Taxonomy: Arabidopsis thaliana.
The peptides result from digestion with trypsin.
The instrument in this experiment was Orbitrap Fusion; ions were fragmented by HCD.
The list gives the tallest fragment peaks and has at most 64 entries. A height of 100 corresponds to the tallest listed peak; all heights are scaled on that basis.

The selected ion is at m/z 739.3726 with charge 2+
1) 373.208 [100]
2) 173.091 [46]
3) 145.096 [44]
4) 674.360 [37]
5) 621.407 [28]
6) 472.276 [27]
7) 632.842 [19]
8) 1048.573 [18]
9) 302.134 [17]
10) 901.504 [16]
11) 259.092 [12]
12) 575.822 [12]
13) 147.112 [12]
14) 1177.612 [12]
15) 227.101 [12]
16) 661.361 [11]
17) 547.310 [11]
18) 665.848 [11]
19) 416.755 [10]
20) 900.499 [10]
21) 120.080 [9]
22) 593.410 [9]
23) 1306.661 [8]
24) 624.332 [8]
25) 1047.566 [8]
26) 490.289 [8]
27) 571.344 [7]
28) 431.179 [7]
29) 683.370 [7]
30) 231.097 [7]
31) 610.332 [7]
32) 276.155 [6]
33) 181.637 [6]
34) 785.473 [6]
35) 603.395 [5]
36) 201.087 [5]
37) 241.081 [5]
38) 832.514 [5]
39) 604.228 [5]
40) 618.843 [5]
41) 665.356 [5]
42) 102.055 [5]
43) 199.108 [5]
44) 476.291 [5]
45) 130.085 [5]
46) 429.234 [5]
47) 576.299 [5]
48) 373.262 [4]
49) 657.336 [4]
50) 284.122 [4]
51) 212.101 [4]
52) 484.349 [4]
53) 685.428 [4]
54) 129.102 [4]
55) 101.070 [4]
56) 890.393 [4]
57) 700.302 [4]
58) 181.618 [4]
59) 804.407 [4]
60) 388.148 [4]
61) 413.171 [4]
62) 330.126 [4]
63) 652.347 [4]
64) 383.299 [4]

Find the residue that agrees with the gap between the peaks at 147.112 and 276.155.
Gap of 129.043 observed, consistent with residue mass 129.043 for glutamate (E).

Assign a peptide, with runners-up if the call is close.
TAEEFDTLVVPEK (confidence 99%)

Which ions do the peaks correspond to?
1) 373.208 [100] [y3]
2) 173.091 [46] [b2]
3) 145.096 [44] [a2]
4) 674.360 [37] [n/a]
5) 621.407 [28] [n/a]
6) 472.276 [27] [y4]
7) 632.842 [19] [n/a]
8) 1048.573 [18] [n/a]
9) 302.134 [17] [b3]
10) 901.504 [16] [n/a]
11) 259.092 [12] [internal EE]
12) 575.822 [12] [n/a]
13) 147.112 [12] [y1]
14) 1177.612 [12] [n/a]
15) 227.101 [12] [internal PE]
16) 661.361 [11] [n/a]
17) 547.310 [11] [n/a]
18) 665.848 [11] [n/a]
19) 416.755 [10] [n/a]
20) 900.499 [10] [y8]
21) 120.080 [9] [immonium F]
22) 593.410 [9] [n/a]
23) 1306.661 [8] [n/a]
24) 624.332 [8] [n/a]
25) 1047.566 [8] [y9]
26) 490.289 [8] [n/a]
27) 571.344 [7] [y5]
28) 431.179 [7] [b4]
29) 683.370 [7] [n/a]
30) 231.097 [7] [internal EE-CO]
31) 610.332 [7] [n/a]
32) 276.155 [6] [y2]
33) 181.637 [6] [n/a]
34) 785.473 [6] [y7]
35) 603.395 [5] [n/a]
36) 201.087 [5] [internal AE]
37) 241.081 [5] [internal EE-H2O]
38) 832.514 [5] [n/a]
39) 604.228 [5] [n/a]
40) 618.843 [5] [n/a]
41) 665.356 [5] [n/a]
42) 102.055 [5] [immonium E]
43) 199.108 [5] [internal PE-CO]
44) 476.291 [5] [n/a]
45) 130.085 [5] [y1-NH3]
46) 429.234 [5] [internal DTLV]
47) 576.299 [5] [n/a]
48) 373.262 [4] [n/a]
49) 657.336 [4] [n/a]
50) 284.122 [4] [b3-H2O]
51) 212.101 [4] [n/a]
52) 484.349 [4] [n/a]
53) 685.428 [4] [n/a]
54) 129.102 [4] [y1-H2O]
55) 101.070 [4] [n/a]
56) 890.393 [4] [n/a]
57) 700.302 [4] [n/a]
58) 181.618 [4] [n/a]
59) 804.407 [4] [n/a]
60) 388.148 [4] [n/a]
61) 413.171 [4] [b4-H2O]
62) 330.126 [4] [internal AEE]
63) 652.347 [4] [n/a]
64) 383.299 [4] [n/a]

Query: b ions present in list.
b2, b3 and b4.

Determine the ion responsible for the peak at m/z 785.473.
The peak at m/z 785.473 belongs to y7, i.e. the last 7 residues (TLVVPEK), charge 1+.

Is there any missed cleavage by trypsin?
The peptide contains none.